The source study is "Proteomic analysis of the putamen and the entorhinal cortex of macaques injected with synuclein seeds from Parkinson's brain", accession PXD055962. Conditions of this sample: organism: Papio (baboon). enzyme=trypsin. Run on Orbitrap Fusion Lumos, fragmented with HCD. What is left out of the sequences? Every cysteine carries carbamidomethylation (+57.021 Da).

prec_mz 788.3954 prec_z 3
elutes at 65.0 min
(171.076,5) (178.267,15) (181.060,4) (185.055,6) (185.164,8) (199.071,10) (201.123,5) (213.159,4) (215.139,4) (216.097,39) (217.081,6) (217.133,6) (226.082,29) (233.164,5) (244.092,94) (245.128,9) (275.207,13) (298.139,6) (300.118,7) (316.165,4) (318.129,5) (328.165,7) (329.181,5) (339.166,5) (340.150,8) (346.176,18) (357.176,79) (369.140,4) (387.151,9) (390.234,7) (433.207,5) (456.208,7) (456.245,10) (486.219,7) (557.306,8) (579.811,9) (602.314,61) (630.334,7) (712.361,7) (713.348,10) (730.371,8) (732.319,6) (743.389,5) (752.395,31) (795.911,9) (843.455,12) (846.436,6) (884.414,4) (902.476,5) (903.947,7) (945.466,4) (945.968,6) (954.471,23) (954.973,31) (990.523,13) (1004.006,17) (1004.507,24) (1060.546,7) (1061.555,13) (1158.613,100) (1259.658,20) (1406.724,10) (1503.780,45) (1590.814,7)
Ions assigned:
IV-CO internal: 185.16
TD-H2O internal: 199.07
VT internal: 201.12
IV internal: 213.16
a2: 216.10
TD internal: 217.08
PF-CO internal: 217.13
b2-H2O: 226.08
b2: 244.09
PF internal: 245.13
y2: 275.21
TDT-H2O internal: 300.12
PAF internal: 316.17
TDT internal: 318.13
PFT-H2O internal: 328.17
a3: 329.18
b3-H2O: 339.17
b3-NH3: 340.15
PFT internal: 346.18
b3: 357.18
y3: 390.23
TSPF internal: 433.21
PDDK internal: 456.21
b4: 456.25
PAFLQ internal: 557.31
y10(2+): 579.81
y5: 602.31
y11(2+): 630.33
y6-H2O: 712.36
y6-NH3: 713.35
y6: 730.37
y13-H2O(2+): 743.39
y13(2+): 752.40
y14(2+): 795.91
y7: 843.46
y15(2+): 846.44
y16(2+): 903.95
y17-H2O(2+): 945.47
y17-H2O(2+) isotope: 945.97
y17(2+): 954.47
y17(2+) isotope: 954.97
y8: 990.52
y18(2+): 1004.01
y18(2+) isotope: 1004.51
y19(2+): 1060.55
y9: 1061.56
y10: 1158.61
y11: 1259.66
y12: 1406.72
y13: 1503.78
y14: 1590.81
Ranking:
1. NEIVTDTSPFTPAFLQPDDKK 99%
Mods: none
Chemical formula: C106H163N25O36
Monoisotopic mass: 2362.1693 Da
Explained intensity: 92%
Bonds covered: 17 of 20
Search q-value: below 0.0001
From protein: Microtubule-associated protein (MAP2, A0A8I5R684)
Neutral mass: 2362.164 Da